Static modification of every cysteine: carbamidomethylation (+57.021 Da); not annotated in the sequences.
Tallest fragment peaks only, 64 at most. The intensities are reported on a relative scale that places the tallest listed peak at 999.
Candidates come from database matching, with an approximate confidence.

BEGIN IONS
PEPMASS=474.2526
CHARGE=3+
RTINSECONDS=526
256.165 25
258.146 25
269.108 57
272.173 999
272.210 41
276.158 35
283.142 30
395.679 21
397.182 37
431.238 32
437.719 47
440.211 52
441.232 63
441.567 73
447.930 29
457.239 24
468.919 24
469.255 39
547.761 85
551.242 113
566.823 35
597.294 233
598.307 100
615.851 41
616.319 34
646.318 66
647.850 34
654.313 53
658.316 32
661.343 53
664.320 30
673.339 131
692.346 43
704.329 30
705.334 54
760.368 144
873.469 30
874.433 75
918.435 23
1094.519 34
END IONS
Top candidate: VKVGYPTRDEEK
Match probability: 90%
Chemical formula: C62H101N17O21
Monoisotopic mass: 1419.7358 Da
Precursor mass error: +0.1 ppm
Explained intensity: 24%
Protein match: ATPase, AAA family (MXAN_5666, Q1D0L9)
Position in protein: 181-192
Organism: Myxococcus xanthus
Assigned peaks:
  258.146 y2-H2O
  276.158 y2
  437.719 y7^2+
  441.232 y11^3+
  441.567 y11^3+ isotope
  547.761 y9^2+
  597.294 y10^2+
  658.316 y5-H2O
  661.343 y11^2+
  874.433 y7
  1094.519 y9

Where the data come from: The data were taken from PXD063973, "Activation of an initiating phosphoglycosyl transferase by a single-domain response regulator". The biological material was derived from Myxococcus xanthus DK 1622. The sample: strain: DK1622 background; material: cells. The sample was digested using trypsin. Spectra from Orbitrap Exploris 480, fragmentation method HCD.